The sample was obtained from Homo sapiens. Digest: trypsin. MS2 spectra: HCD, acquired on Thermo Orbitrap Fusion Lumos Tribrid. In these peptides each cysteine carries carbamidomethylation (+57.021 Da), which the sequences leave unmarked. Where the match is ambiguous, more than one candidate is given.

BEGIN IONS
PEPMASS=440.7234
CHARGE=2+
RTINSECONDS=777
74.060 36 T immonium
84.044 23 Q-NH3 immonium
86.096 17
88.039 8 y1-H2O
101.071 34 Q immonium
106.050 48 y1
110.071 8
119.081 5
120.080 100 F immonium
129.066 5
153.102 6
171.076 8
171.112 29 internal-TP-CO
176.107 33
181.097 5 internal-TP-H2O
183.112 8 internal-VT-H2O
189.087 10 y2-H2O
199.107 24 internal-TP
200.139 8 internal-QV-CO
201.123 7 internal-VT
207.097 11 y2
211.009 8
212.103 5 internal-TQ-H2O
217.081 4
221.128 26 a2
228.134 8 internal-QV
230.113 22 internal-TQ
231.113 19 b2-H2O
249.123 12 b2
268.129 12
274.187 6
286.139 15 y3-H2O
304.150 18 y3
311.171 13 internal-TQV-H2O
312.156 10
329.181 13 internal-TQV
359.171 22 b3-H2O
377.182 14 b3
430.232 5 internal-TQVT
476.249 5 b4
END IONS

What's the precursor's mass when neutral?
879.432 Da, which is the difference m/z − 1.00728 multiplied by 2.

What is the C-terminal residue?
It is serine (S).

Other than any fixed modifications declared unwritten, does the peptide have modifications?
No, nothing to report.

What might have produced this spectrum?
  FTQVTPTS (prob. 99%)

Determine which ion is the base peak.
m/z 120.080 is due to F immonium, that is, the immonium ion of phenylalanine.

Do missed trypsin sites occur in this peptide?
There are none.

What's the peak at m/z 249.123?
The identity of the m/z 249.123 peak is b2: the first 2 residues (FT), charge 1+.

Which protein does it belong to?
Fibronectin (FN1, P02751), residues 1821 to 1828.